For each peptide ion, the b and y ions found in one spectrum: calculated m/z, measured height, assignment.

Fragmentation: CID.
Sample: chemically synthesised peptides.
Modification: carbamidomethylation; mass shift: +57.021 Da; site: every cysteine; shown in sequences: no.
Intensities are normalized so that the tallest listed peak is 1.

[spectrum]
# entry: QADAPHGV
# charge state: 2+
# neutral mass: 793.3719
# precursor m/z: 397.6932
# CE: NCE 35
200.103; 0.037 "b2"
240.632; 0.049 "y5 2+"
298.145; 0.333 "y6 2+"
310.643; 0.062 "b6 2+"
312.167; 0.037 "y3"
315.130; 0.012 "b3"
333.664; 0.037 "y7 2+"
339.154; 0.012 "b7 2+"
386.167; 0.025 "b4"
409.219; 1.000 "y4"
480.257; 0.161 "y5"
595.283; 0.148 "y6"

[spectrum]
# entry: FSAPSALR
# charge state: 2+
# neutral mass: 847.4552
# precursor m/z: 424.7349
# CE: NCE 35
175.119; 0.010 "y1"
235.108; 0.250 "b2"
272.166; 0.160 "y5 2+"
288.203; 0.550 "y2"
306.145; 0.090 "b3"
307.685; 0.330 "y6 2+"
359.240; 0.020 "y3"
403.198; 0.020 "b4"
446.272; 0.060 "y4"
543.325; 1.000 "y5"
614.362; 0.570 "y6"
701.394; 0.100 "y7"

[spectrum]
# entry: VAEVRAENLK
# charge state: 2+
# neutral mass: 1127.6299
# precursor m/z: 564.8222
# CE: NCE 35
171.113; 0.030 "b2"
260.197; 0.030 "y2"
300.155; 0.030 "b3"
313.685; 0.010 "b6 2+"
365.714; 0.010 "y6 2+"
374.240; 0.110 "y3"
399.224; 0.010 "b4"
415.248; 0.320 "y7 2+"
435.227; 0.060 "b8 2+"
479.769; 0.120 "y8 2+"
491.769; 0.070 "b9 2+"
503.282; 0.040 "y4"
515.288; 0.180 "y9 2+"
555.325; 1.000 "b5"
574.320; 0.060 "y5"
626.362; 0.030 "b6"
730.421; 0.040 "y6"
755.405; 0.350 "b7"
829.489; 0.060 "y7"
869.448; 0.170 "b8"
958.532; 0.060 "y8"
982.532; 0.280 "b9"
1029.569; 0.020 "y9"